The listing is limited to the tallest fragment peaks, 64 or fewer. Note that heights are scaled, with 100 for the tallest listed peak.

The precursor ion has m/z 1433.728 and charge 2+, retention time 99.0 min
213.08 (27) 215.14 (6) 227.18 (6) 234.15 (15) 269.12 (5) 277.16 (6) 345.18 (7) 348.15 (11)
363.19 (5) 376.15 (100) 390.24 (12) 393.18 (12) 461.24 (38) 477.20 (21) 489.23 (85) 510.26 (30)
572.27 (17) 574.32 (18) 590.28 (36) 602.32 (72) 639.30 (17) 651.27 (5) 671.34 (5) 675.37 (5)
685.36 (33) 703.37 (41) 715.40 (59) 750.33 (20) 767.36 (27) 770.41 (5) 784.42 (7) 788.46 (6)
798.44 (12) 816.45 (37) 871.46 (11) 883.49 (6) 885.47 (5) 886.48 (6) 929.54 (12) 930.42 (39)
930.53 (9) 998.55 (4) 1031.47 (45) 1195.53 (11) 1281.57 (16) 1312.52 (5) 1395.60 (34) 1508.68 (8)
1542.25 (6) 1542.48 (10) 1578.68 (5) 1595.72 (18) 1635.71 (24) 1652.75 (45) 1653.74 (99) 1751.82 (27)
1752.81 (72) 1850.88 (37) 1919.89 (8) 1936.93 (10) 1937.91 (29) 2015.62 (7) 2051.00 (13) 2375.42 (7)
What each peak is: 215.14 is b2; 227.18 is int IL; 234.15 is y2; 277.16 is int YI; 345.18 is y3-H2O; 363.19 is y3; 376.15 is int PDY; 390.24 is int YIL; 393.18 is int TYQ; 477.20 is int TPDY; 489.23 is int PDYI; 510.26 is y4; 572.27 is b5-H2O; 590.28 is b5; 602.32 is int PDYIL; 639.30 is y5; 675.37 is a6; 685.36 is b6-H2O; 703.37 is b6; 715.40 is int PDYILL; 750.33 is y6-NH3; 767.36 is y6; 788.46 is a7; 798.44 is b7-H2O; 816.45 is b7; 929.54 is b8; 930.42 is y7; 998.55 is b9-H2O; 1031.47 is y8; 1281.57 is y10; 1395.60 is y11; 1508.68 is y12; 1578.68 is y13-NH3; 1595.72 is y13; 1635.71 is y14-NH3; 1652.75 is y14; 1751.82 is y15; 1850.88 is y16; 1919.89 is y17-H2O; 1937.91 is y17; 2051.00 is y18
Ranking: {"ITPDYILLSVVGSINSYTYQEFESK": "99%"}
Formula: C132H200N28O43
Share of listed intensity explained: 73%
Bonds covered: 19 of 24
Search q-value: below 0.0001
Precursor neutral mass: 2865.441 Da
Order not shown by the fragments: I1-T2, P3-Y5, S16-Y17, S24-K25

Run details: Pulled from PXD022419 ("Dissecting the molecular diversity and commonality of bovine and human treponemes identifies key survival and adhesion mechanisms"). The sample: organism: Treponema phagedenis; material: cell pellet. Digestion enzyme: trypsin. Acquired on Q Exactive.